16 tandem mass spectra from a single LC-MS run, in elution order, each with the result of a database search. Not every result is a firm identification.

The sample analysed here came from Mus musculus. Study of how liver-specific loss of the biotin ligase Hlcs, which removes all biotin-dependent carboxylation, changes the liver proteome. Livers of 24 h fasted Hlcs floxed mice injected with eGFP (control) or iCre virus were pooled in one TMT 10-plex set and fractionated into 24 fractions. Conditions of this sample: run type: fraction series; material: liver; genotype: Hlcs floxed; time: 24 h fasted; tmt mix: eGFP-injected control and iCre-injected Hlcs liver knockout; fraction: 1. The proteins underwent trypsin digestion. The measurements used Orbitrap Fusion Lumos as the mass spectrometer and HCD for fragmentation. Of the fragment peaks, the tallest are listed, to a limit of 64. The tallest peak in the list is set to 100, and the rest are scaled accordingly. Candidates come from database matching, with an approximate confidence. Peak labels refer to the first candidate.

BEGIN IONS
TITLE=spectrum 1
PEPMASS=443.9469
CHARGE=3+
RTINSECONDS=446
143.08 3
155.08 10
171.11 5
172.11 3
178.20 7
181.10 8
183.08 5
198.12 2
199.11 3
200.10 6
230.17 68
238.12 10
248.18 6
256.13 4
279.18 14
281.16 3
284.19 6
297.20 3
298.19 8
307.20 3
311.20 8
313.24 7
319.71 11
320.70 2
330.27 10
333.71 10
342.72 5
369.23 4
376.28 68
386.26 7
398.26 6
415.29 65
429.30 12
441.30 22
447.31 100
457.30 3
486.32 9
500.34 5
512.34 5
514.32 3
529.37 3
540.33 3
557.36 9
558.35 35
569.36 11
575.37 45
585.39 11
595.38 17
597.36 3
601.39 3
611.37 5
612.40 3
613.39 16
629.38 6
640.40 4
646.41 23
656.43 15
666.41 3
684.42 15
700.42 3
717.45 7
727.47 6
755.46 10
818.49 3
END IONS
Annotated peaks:
447.31 y2
230.17 tag ion
376.28 y1
415.29 b2
575.37 y3
558.35 y3-NH3
646.41 y4
595.38 b4-H2O
613.39 b4
684.42 b5
656.43 a5
429.30 y2-H2O
585.39 a4
155.08 int. GP
755.46 b6
238.12 int. GPT-H2O
333.71 b5-H2O^2+
330.27 a1
557.36 y3-H2O
298.19 b4-H2O^2+
181.10 int. PT-H2O
717.45 y5
398.26 b2-NH3
200.10 int. AQ
727.47 a6
629.38 y4-NH3
512.34 b3
342.72 b5^2+
171.11 int. PT-CO
369.23 b6-H2O^2+
256.13 int. GPT
666.41 b5-H2O
143.08 int. AA
307.20 b4^2+
818.49 y6
199.11 int. PT
700.42 y5-NH3
172.11 int. AQ-CO
Best candidate: K(+229.16)GPTAAQAK(+229.16) 75%; alternatively (+229.16)-KGPTAAQAK(+229.16) 25%

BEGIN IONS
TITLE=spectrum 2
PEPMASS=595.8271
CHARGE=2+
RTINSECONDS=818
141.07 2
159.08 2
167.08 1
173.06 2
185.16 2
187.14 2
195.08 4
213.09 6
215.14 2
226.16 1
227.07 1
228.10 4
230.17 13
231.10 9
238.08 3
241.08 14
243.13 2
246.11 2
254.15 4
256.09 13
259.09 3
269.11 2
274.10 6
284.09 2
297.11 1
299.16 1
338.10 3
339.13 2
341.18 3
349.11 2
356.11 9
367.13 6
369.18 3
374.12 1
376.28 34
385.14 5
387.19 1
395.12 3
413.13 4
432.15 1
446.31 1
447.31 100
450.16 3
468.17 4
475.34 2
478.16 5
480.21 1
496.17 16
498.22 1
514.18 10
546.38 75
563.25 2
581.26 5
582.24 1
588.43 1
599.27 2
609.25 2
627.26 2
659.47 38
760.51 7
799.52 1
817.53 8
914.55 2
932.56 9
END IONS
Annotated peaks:
447.31 y2
546.38 y3
659.47 y4
376.28 y1
241.08 b2-H2O
230.17 tag ion
256.09 int. DGT-H2O
514.18 b5-H2O
356.11 b3-H2O
932.56 y7
231.10 a2
817.53 y6
760.51 y5
274.10 int. DGT
413.13 b4-H2O
259.09 b2
215.14 int. TL
159.08 int. GT
187.14 int. TL-CO
627.26 b6-H2O
914.55 y7-H2O
173.06 int. DG
141.07 int. GT-H2O
387.19 int. DGTL
374.12 b3
799.52 y6-H2O
Best candidate: EEDGTLVAK(+229.16) 99%

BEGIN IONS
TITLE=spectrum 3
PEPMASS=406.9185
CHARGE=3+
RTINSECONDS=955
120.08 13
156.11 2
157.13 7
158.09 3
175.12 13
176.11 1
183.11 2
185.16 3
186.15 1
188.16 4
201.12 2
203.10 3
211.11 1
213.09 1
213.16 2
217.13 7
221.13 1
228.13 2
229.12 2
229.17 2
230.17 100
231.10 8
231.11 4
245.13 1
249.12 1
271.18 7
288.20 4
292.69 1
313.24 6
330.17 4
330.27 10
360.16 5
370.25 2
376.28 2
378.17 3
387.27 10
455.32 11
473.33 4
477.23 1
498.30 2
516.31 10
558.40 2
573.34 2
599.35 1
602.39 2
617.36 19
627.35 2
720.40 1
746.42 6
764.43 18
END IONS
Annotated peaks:
230.17 tag ion
617.36 y5
764.43 y6
175.12 y1
120.08 imm F
455.32 b2
387.27 y3
330.27 a1
516.31 y4
231.10 int. TE
271.18 y2-NH3
217.13 int. PF-CO
746.42 y6-H2O
360.16 int. FTE-H2O
231.11 int. FT-H2O
330.17 int. TEV
288.20 y2
185.16 int. VI-CO
203.10 int. TE-CO
378.17 int. FTE
158.09 y1-NH3
498.30 y4-H2O
370.25 y3-NH3
229.12 int. EV
201.12 int. EV-CO
602.39 b3
213.16 int. VI
221.13 int. FT-CO
249.12 int. FT
477.23 int. FTEV
599.35 y5-H2O
245.13 int. PF
292.69 b3-H2O^2+
213.09 int. TE-H2O
211.11 int. EV-H2O
Best candidate: K(+229.16)PFTEVIR 95%

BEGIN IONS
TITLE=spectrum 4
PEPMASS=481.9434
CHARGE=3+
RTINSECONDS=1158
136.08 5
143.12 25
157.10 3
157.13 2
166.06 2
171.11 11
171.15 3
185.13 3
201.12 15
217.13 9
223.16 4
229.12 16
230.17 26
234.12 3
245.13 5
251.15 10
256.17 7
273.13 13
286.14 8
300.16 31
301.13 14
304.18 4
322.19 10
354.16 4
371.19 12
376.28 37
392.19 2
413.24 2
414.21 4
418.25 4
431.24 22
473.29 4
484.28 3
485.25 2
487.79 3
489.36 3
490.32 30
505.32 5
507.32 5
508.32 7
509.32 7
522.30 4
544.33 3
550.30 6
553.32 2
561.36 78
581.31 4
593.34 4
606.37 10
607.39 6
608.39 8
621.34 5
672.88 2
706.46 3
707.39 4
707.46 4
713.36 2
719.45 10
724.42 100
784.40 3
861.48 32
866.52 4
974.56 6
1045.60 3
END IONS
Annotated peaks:
724.42 y4
561.36 y3
376.28 y1
861.48 y5
300.16 int. ADI
490.32 y2
230.17 tag ion
143.12 a2
431.24 y5^2+
229.12 int. DI
201.12 int. DI-CO
301.13 int. HY
273.13 int. HY-CO
371.19 int. ADIA
171.11 b2
322.19 int. ALH
251.15 int. LH
286.14 b3
974.56 y6
136.08 imm Y
473.29 y2-NH3
223.16 int. LH-CO
414.21 int. LHY
707.39 y4-NH3
185.13 int. IA
487.79 y6^2+
544.33 y3-NH3
1045.60 y7
485.25 int. ALHY
157.13 int. IA-CO
413.24 int. DIAL
672.88 y10^2+
Best candidate: VADIALHYANK(+229.16) 99%

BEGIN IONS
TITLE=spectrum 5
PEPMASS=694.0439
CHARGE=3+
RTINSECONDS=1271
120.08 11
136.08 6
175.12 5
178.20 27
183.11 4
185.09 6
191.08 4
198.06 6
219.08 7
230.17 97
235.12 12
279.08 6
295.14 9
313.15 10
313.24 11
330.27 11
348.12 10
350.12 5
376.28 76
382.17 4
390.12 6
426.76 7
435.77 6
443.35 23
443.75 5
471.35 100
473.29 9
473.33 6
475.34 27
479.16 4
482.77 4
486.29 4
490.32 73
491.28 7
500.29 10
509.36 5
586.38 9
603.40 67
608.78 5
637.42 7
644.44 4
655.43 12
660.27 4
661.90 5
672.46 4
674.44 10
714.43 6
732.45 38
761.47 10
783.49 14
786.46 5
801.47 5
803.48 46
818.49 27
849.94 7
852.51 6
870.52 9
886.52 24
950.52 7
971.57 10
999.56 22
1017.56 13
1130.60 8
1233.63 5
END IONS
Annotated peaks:
471.35 b2
230.17 tag ion
376.28 y1
490.32 y2
603.40 y3
803.48 y5
732.45 y4
886.52 y6-CH4SO
443.35 a2
999.56 b7
783.49 b5
1017.56 y7-CH4SO
655.43 b4
330.27 a1
971.57 a7
313.15 int. PSQ
500.29 b7^2+
348.12 int. SEM
473.29 y2-NH3
586.38 y3-NH3
295.14 int. PSQ-H2O
870.52 b6
1130.60 b8
219.08 int. M(+15.99)A
491.28 b7-H2O^2+
950.52 y6
637.42 b4-H2O
426.76 b6-H2O^2+
435.77 b6^2+
185.09 int. PS
279.08 int. MM(+15.99)
714.43 y4-H2O
852.51 b6-H2O
1233.63 y9-CH4SO
350.12 int. MM(+15.99)A
786.46 y5-NH3
191.08 int. M(+15.99)A-CO
660.27 int. PSQSEM
479.16 int. EMM(+15.99)A
Best candidate: K(+229.16)LPSQSEMM(+15.99)AEINK(+229.16) 90%; alternatively (+229.16)-KLPSQSEMM(+15.99)AEINK(+229.16) 5%

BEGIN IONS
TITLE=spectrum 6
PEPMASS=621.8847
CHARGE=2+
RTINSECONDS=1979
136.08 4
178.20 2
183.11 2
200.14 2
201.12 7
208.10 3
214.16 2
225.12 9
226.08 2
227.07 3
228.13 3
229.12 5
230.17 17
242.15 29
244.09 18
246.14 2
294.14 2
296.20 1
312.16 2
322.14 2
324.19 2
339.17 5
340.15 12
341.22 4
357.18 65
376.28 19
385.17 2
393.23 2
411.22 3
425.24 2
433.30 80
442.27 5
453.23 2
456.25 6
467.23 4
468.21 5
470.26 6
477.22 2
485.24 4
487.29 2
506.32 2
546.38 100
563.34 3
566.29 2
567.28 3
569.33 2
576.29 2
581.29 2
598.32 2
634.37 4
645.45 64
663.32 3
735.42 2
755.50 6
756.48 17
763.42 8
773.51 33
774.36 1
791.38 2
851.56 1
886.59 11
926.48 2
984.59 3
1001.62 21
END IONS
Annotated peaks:
546.38 y3
433.30 y2
357.18 b3
645.45 y4
773.51 y5
242.15 b2
1001.62 y7
376.28 y1
244.09 int. QD
230.17 tag ion
756.48 y5-NH3
340.15 b3-NH3
886.59 y6
225.12 b2-NH3
201.12 int. DL-CO
470.26 b4
456.25 int. DLQV
229.12 int. DL
442.27 a4
339.17 b3-H2O
341.22 int. LQV
485.24 int. QDLQ
984.59 y7-NH3
228.13 int. QV
200.14 int. QV-CO
598.32 b5
453.23 b4-NH3
214.16 a2
581.29 b5-NH3
Best candidate: LQDLQVLGK(+229.16) 99%

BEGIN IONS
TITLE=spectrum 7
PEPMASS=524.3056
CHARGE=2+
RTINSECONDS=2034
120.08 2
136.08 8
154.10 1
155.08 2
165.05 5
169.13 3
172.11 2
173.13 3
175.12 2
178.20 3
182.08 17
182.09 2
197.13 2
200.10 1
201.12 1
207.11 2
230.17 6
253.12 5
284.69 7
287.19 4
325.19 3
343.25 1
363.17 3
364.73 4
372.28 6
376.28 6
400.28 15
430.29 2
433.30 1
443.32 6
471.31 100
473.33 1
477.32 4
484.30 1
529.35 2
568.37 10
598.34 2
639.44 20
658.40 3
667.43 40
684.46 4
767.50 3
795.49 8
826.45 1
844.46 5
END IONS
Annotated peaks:
471.31 b3
667.43 b5
639.44 a5
182.08 y1
400.28 b2
568.37 b4
795.49 b6
136.08 imm Y
443.32 a3
230.17 tag ion
372.28 a2
253.12 y2
287.19 b1
325.19 int. PVQ
767.50 a6
363.17 y3-H2O
169.13 int. PV-CO
197.13 int. PV
172.11 int. QA-CO
200.10 int. QA
Best candidate: (+229.16)-GLAPVQAY 99%

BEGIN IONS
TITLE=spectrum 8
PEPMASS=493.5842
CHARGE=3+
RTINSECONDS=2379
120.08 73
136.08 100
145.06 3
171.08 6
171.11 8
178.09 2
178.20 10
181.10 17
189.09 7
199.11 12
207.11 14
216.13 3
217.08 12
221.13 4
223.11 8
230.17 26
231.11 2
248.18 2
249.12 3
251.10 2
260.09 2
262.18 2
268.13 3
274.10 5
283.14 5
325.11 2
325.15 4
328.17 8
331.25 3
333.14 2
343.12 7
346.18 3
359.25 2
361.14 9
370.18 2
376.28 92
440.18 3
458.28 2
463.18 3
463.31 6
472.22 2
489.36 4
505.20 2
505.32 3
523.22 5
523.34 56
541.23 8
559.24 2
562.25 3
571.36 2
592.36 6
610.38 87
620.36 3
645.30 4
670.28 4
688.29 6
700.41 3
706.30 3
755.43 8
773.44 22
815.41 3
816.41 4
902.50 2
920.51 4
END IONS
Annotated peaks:
136.08 imm Y
376.28 y1
610.38 y3
120.08 imm F
523.34 y2
230.17 tag ion
773.44 y4
181.10 int. PT-H2O
217.08 b2
199.11 int. PT
361.14 b4
541.23 b6-H2O
328.17 int. PTF-H2O
755.43 y4-H2O
171.11 int. PT-CO
223.11 int. YS-CO
343.12 b4-H2O
189.09 a2
688.29 b7-H2O
592.36 y3-H2O
274.10 b3
920.51 y5
221.13 int. TF-CO
440.18 b5-H2O
346.18 int. PTF
249.12 int. TF
706.30 b7
145.06 int. GS
902.50 y5-H2O
251.10 int. YS
260.09 int. DGS
231.11 int. TF-H2O
333.14 a4
359.25 y1-NH3
559.24 b6
262.18 y2^2+
Best candidate: TDGSPTFYSFK(+229.16) 99%

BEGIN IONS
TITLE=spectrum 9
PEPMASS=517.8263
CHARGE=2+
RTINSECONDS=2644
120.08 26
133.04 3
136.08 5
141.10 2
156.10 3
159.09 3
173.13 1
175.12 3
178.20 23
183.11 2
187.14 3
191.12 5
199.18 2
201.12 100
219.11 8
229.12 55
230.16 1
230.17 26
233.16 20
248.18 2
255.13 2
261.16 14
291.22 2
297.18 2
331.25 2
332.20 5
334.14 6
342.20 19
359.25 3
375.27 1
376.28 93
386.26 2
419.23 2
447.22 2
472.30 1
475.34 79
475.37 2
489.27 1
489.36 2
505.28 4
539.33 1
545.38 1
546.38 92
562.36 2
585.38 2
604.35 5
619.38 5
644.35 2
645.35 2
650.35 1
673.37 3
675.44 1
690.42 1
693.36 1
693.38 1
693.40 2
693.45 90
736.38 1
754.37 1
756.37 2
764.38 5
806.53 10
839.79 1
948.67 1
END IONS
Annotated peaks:
201.12 a2
376.28 y1
546.38 y3
693.45 y4
475.34 y2
229.12 b2
230.17 tag ion
120.08 imm F
233.16 int. IF-CO
342.20 b3
261.16 int. IF
806.53 y5
219.11 int. FA
191.12 int. FA-CO
332.20 int. IFA
359.25 y1-NH3
489.27 b4
675.44 y4-H2O
Best candidate: DIIFAVK(+229.16) 95%

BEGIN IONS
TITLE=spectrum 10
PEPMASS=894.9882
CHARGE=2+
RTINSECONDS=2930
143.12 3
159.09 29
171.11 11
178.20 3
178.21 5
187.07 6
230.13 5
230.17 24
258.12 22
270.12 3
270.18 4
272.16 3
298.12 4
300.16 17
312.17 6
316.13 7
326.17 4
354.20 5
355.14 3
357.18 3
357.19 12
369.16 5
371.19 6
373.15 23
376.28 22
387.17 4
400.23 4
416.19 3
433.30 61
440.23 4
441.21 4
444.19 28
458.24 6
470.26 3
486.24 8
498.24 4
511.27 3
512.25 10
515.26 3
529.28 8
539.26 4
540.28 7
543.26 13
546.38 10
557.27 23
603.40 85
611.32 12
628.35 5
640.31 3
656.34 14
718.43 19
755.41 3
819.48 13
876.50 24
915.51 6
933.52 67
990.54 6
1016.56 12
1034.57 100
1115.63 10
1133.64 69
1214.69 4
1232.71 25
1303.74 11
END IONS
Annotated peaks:
1034.57 y9
603.40 y4
1133.64 y10
933.52 y8
433.30 y2
159.09 imm W
444.19 int. GEWA
1232.71 y11
230.17 tag ion
876.50 y7
557.27 b5
373.15 int. GEW
376.28 y1
258.12 int. WA
718.43 y5
300.16 b3
656.34 b6
819.48 y6
357.19 int. WAV
1016.56 y9-H2O
1303.74 y12
171.11 b2
546.38 y3
1115.63 y10-H2O
529.28 a5
486.24 b4
316.13 int. EW
915.51 y8-H2O
458.24 a4
187.07 int. GE
628.35 a6
369.16 int. EWA-H2O
230.13 int. WA-CO
387.17 int. EWA
1214.69 y11-H2O
298.12 int. EW-H2O
270.18 int. AVV
539.26 b5-H2O
272.16 a3
143.12 a2
355.14 int. GEW-H2O
755.41 b7
Best candidate: LGEWAVVTGGTDGIGK(+229.16) 99%

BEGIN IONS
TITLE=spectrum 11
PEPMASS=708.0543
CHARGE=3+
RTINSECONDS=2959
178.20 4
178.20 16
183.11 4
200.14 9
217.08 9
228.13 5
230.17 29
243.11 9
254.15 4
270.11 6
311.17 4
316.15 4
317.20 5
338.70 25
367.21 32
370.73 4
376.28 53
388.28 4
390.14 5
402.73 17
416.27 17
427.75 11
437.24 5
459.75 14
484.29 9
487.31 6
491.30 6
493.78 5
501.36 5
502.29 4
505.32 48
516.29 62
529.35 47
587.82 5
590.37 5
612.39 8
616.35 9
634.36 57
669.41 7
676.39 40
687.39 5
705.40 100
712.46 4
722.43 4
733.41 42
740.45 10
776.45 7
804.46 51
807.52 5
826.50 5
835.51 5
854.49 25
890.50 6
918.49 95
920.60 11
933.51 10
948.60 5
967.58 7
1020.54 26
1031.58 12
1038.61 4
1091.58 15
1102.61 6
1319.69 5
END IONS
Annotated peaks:
705.40 y4
918.49 b7
634.36 y3
376.28 y1
804.46 b6
505.32 y2
529.35 b3
733.41 b5
676.39 b4
230.17 tag ion
1020.54 y7
854.49 b7-CH4SO
416.27 b2
1091.58 y8
1031.58 b8
933.51 y6
740.45 b6-CH4SO
616.35 y3-H2O
217.08 int. SE
243.11 int. GAN
200.14 int. NI-CO
612.39 b4-CH4SO
669.41 b5-CH4SO
776.45 a6
967.58 b8-CH4SO
1102.61 b9
487.31 y2-H2O
890.50 a7
390.14 int. M(+15.99)GAN
687.39 y4-H2O
501.36 a3
317.20 b1
228.13 int. NI
1038.61 b9-CH4SO
316.15 int. SEV
388.28 a2
Best candidate: (+229.16)-SVLM(+15.99)GANIASEVAEEK(+229.16) 99%

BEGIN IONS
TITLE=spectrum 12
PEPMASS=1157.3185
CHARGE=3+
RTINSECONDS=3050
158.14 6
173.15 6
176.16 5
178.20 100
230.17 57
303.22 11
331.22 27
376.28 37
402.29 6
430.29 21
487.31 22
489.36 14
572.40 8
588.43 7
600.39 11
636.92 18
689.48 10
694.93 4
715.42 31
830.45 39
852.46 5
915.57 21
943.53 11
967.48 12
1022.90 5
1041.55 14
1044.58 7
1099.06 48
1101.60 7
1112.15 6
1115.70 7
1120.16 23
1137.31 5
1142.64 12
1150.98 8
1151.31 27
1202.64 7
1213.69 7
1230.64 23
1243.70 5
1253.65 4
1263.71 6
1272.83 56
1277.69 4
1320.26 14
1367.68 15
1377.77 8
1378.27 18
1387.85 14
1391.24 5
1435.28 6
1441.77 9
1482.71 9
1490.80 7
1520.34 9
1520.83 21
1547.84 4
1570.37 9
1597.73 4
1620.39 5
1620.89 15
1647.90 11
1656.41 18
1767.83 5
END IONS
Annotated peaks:
230.17 tag ion
1272.83 y7
1099.06 b18^2+
830.45 b6
376.28 y1
715.42 b5
331.22 b1
1151.31 p-NH3^3+
1120.16 y15^2+
1230.64 b10
487.31 b3
915.57 y6
430.29 b2
1520.83 y23^2+ 13C
1378.27 y20^2+ 13C
636.92 y7^2+
489.36 y2
1387.85 y8
1041.55 b17^2+
1320.26 y19^2+
303.22 a1
600.39 b4
943.53 b7
689.48 y4
1520.34 y23^2+
1150.98 p-H2O^3+
572.40 a4
1377.77 y20^2+
1044.58 b8
588.43 y3
1490.80 b23^2+
1202.64 a10
1101.60 b9
1435.28 y21^2+
1263.71 y18^2+
402.29 a2
1277.69 b19^2+
Best candidate: (+229.16)-TVGIDDLTGEPLIQREDDK(+229.16)PETVIK(+229.16) as its M+1 isotope 99%

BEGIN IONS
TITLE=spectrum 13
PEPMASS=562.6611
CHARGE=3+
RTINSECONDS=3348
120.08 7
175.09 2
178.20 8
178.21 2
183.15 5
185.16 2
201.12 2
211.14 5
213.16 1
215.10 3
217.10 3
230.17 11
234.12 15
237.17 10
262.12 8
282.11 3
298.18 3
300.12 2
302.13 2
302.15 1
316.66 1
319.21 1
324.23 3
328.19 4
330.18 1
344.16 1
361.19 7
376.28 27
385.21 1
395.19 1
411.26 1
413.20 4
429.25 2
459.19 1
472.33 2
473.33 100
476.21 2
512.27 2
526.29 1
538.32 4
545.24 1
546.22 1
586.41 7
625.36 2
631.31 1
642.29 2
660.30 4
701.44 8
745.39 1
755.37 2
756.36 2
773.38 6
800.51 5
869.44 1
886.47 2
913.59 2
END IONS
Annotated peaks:
473.33 y2
376.28 y1
234.12 a2
230.17 tag ion
237.17 y2^2+
701.44 y4
262.12 b2
361.19 b3
586.41 y3
120.08 imm F
773.38 b7
211.14 int. PI
183.15 int. PI-CO
800.51 y5
538.32 int. PIIVD
328.19 int. IVD
413.20 int. DSPI
660.30 b6
282.11 int. DSP-H2O
324.23 int. PII
298.18 int. SPI
215.10 int. VD
642.29 b6-H2O
476.21 b4
302.13 int. VDS
756.36 b7-NH3
886.47 b8
300.12 int. DSP
185.16 int. IV-CO
913.59 y6
755.37 b7-H2O
546.22 b5-NH3
411.26 int. SPII
213.16 int. IV
869.44 b8-NH3
745.39 a7
545.24 b5-H2O
459.19 b4-NH3
344.16 b3-NH3
Best candidate: NFVDSPIIVDIPK(+229.16) 99%

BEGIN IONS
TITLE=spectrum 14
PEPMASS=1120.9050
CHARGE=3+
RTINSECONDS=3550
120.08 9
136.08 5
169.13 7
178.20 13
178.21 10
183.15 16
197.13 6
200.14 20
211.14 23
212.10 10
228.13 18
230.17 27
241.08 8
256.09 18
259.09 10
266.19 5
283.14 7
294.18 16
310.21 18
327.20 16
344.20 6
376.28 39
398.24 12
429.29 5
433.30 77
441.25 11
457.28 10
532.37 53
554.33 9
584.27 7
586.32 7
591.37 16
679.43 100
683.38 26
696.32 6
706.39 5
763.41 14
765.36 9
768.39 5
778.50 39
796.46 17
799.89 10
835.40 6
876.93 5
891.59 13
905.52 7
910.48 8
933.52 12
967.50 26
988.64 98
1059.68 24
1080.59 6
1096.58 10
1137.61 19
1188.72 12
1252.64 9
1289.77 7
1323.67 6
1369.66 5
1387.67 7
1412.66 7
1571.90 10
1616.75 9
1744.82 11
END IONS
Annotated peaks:
679.43 y4
988.64 y7
433.30 y2
532.37 y3
778.50 y5
376.28 y1
230.17 tag ion
683.38 int. PPVFLE
1059.68 y8
211.14 int. PL
256.09 b3-H2O
310.21 int. PLV
183.15 int. PL-CO
294.18 int. PPV
891.59 y6
1188.72 y9
441.25 int. PPVF
1571.90 y13
259.09 int. EE
457.28 int. PVFL
212.10 int. PN
554.33 int. PPVFL
120.08 imm F
241.08 int. EE-H2O
169.13 int. PV-CO
1289.77 y10
584.27 int. PNATEA
586.32 int. PVFLE
283.14 int. PNA
344.20 int. PVF
197.13 int. PV
696.32 b7
136.08 imm Y
Best candidate: GSEEPPVFLEIHYM(+15.99)GSPNATEAPLVFVGK(+229.16) 85%; alternatively something unlisted 15%

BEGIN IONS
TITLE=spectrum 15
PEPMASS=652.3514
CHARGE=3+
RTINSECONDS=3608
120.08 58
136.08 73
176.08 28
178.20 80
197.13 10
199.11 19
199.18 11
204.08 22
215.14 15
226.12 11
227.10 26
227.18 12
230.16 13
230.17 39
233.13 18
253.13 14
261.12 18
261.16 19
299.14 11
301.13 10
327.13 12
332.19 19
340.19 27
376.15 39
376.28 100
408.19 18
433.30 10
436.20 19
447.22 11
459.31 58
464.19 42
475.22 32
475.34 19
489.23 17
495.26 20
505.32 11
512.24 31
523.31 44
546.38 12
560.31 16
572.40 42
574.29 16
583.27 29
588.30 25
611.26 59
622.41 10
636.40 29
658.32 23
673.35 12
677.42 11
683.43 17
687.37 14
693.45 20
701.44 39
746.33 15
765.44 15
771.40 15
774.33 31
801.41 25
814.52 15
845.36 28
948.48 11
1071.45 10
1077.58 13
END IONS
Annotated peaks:
376.28 y1
136.08 imm Y
459.31 y2-CH4SO
120.08 imm F
523.31 y2
572.40 y3-CH4SO
376.15 int. PYD
230.17 tag ion
701.44 y4-CH4SO
475.22 int. PYDV
636.40 y3
588.30 b5
801.41 b7
489.23 b4
574.29 int. PYDVV
560.31 a5
814.52 y5-CH4SO
765.44 y4
687.37 b6
948.48 b8
Best candidate: LPYDVVNFEIELM(+15.99)K(+229.16) 99%

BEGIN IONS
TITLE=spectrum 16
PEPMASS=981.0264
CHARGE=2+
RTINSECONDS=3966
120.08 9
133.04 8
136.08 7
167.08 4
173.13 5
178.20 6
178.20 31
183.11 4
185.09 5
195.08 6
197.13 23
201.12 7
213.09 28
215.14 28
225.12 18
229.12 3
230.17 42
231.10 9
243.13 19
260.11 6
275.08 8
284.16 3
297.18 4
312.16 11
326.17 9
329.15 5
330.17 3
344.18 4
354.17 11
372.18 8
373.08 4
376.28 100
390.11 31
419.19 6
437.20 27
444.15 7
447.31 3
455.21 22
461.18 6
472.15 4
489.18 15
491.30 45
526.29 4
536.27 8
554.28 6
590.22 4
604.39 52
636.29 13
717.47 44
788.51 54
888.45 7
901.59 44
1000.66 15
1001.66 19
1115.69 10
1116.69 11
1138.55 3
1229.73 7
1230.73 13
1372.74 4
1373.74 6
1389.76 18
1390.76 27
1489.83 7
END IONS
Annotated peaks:
376.28 y1
788.51 y5
604.39 y3
491.30 y2
717.47 y4
901.59 y6
230.17 tag ion
390.11 int. C(+57.02)ND
213.09 int. ET-H2O
215.14 a2
1390.76 y10 13C
455.21 b4-H2O
243.13 b2
1001.66 y7 13C
1389.76 y10
225.12 b2-H2O
1000.66 y7
489.18 int. VC(+57.02)ND
1116.69 y8 13C
312.16 int. ETV-H2O
354.17 b3-H2O
1115.69 y8
231.10 int. ET
372.18 b3
275.08 int. C(+57.02)N
133.04 imm C(cam)
1229.73 y9
201.12 int. TV
554.28 b5-H2O
260.11 int. VC(+57.02)
1373.74 y10-NH3 13C
173.13 int. TV-CO
329.15 int. NDV
1372.74 y10-NH3
344.18 a3
183.11 int. TV-H2O
229.12 int. LD
330.17 int. ETV
Best candidate: ELETVC(+57.02)NDVLALLDK(+229.16) 99%